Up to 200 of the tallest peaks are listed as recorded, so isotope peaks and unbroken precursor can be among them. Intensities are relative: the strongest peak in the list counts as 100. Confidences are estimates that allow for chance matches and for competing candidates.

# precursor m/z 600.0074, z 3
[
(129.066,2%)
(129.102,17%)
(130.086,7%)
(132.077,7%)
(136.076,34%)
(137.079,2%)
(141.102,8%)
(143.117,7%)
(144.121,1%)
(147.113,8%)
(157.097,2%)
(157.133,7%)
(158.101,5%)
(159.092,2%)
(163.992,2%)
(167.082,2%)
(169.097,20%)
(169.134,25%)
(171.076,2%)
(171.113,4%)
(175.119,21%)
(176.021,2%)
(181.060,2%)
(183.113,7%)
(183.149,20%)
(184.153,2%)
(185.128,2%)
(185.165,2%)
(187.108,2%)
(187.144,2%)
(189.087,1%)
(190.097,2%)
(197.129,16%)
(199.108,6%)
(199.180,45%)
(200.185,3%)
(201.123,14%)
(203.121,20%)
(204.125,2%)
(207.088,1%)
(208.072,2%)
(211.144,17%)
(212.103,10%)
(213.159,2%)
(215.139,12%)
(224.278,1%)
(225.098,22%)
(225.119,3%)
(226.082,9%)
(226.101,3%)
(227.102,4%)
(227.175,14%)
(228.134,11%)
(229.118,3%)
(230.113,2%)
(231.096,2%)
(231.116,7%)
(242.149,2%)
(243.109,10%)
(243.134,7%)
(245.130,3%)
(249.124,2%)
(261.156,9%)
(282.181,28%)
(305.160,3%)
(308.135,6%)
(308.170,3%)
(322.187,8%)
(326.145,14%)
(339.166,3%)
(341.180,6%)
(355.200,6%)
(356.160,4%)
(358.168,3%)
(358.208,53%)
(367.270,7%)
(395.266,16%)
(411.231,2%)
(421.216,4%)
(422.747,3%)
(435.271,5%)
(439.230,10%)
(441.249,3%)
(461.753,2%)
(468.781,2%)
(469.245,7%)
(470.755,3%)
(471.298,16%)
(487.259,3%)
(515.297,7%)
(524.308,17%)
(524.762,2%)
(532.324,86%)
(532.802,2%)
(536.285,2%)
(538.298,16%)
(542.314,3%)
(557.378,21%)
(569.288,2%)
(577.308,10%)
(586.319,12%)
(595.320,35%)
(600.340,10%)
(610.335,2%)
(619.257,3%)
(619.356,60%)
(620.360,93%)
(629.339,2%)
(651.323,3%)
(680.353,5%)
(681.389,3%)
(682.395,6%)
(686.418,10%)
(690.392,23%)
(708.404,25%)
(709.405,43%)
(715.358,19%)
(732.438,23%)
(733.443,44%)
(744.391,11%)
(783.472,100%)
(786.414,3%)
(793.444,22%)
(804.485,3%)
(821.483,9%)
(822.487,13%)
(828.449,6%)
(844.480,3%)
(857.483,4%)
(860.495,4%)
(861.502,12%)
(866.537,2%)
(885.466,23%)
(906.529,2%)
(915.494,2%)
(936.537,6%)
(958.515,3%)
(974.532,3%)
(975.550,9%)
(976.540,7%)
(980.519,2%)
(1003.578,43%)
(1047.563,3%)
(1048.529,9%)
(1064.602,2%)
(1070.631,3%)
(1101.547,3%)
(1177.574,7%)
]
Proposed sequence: IIPALLEYGLEDLPNK (99%)
Modifications: none; Elemental formula: C84H136N18O25; Calculated mass: 1796.9924 Da; Backbone bonds with an ion: 12 of 15; Protein match: DNA ligase (NEMVEDRAFT_v1g188209, A7SCK7); Residues: 208-223; Precursor neutral mass: 1797.000 Da; Residues whose order the peaks leave open: P3-A4
Assigned peaks: y1-H2O+ at 129.102; y1-NH3+ at 130.086; Y immonium at 136.076; Y immonium 13C at 137.079; y1+ at 147.113; a2+ at 199.180; a2+ 13C at 200.185; b2+ at 227.175; y2+ at 261.156; y3-NH3+ at 341.180; y3+ at 358.208; a4+ at 367.270; b4+ at 395.266; y4+ at 471.298; y9++ at 524.762; y5-NH3+ at 569.288; y5+ at 586.319; y6+ at 715.358; y14++ at 786.414; y7+ at 828.449; y8+ at 885.466; y9+ at 1048.529; y10+ at 1177.574

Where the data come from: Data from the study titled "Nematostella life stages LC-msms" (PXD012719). This sample is of Nematostella vectensis origin. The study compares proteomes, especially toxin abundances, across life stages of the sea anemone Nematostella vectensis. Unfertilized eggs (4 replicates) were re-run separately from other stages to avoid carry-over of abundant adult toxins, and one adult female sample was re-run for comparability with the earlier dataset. The proteins underwent trypsin digestion. Spectra were acquired on Q Exactive. Where isotope peaks gave a fragment's charge, it was converted to its singly charged m/z.